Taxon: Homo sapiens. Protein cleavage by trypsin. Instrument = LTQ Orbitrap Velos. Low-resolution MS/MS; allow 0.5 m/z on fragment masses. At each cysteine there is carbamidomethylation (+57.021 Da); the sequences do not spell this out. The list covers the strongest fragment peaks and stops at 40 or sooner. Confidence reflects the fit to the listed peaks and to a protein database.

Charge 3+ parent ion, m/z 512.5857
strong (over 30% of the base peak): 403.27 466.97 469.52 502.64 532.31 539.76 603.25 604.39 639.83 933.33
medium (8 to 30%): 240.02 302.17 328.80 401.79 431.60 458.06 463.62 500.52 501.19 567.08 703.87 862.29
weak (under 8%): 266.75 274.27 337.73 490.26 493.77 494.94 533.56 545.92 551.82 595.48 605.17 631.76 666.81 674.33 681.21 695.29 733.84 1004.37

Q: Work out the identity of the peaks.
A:
240.02	b2-H2O
266.75	y4^2
302.17	y5^2
328.80	y6-H2O^2
337.73	y6^2
401.79	y7^2
403.27	y3 or y10^3
431.60	b7^2
458.06	b4
466.97	b8^2
469.52	y12^3
493.77	b9-H2O^2
502.64	b9^2
532.31	y4
539.76	y9^2
567.08	b10^2
603.25	y5
605.17	b5
631.76	b11^2
639.83	y11^2
674.33	y6
681.21	b12^2
703.87	y12^2
862.29	b7
933.33	b8
1004.37	b9

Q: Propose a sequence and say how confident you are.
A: (+42.01)-SQAEFEKAAEEVR [0.99]

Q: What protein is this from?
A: Acyl-CoA-binding protein (DBI, P07108), residues 2 to 14.